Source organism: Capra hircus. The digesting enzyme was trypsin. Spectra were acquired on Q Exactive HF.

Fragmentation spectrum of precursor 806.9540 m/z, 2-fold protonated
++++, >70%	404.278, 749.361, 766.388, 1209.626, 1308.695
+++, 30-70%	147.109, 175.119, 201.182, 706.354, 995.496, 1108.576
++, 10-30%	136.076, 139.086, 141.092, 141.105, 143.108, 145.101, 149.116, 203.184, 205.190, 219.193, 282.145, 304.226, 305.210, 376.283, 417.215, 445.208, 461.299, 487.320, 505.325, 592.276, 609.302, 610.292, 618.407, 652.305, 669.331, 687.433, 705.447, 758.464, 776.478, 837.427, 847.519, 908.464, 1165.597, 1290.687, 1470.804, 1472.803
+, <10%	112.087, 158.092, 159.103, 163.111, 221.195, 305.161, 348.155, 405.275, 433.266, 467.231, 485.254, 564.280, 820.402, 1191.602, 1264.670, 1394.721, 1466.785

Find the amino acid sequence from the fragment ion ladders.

From precursor m/z 806.9540 and charge 2+, the neutral mass comes to 1611.893 Da.

y fragments, read from the C-terminus, starting with one water and one proton (19.018):
y1 175.119: +156.101 = R
y3 485.254: +310.135 = a gap, perhaps F + Y
y5 669.331: +184.077 = a gap, perhaps P + S
y6 766.388: +97.057 = P
y7 837.427: +71.039 = A
y8 908.464: +71.037 = A
y9 995.496: +87.032 = S
y10 1108.576: +113.080 = L/I
y11 1209.626: +101.050 = T
Between the last y ion and the whole peptide (MH+): 403.27 = V with the terminal +304.21

b series, N-terminal residue first, counted from a proton (1.007):
b1 404.278: +403.271 = V with the terminal +304.21
b2 505.325: +101.047 = T
b3 618.407: +113.082 = L/I
b4 705.447: +87.040 = S
b5 776.478: +71.031 = A
b6 847.519: +71.041 = A

Putting the steps together: [iTRAQ8plex]-VTLSAAP<184.077><310.135>R. This is not a full sequence. Read L as L or I.

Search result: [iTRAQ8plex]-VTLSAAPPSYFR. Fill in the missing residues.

PS accounts for the 184.077 gap (calc. 184.085).
YF accounts for the 310.135 gap (calc. 310.132).
The whole peptide comes to 1611.893 Da, against 1611.893 measured.

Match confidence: 99%
Assigned peaks:
immonium R-17: 112.087
immonium Y: 136.076
y1-17: 158.092
y1: 175.119
int(PPS): 282.145
y2-17: 305.161
whole tag: 305.210
int(PSY): 348.155
a1: 376.283
b1: 404.278
int(PPSY): 445.208
y3: 485.254
b2-18: 487.320
b2: 505.325
int(PPSYF): 592.276
b3: 618.407
y5-17: 652.305
y5: 669.331
b4-18: 687.433
b4: 705.447
y6-17: 749.361
b5-18: 758.464
y6: 766.388
b5: 776.478
y7-17: 820.402
y7: 837.427
b6: 847.519
y8: 908.464
y9: 995.496
y10: 1108.576
y11-18: 1191.602
y11: 1209.626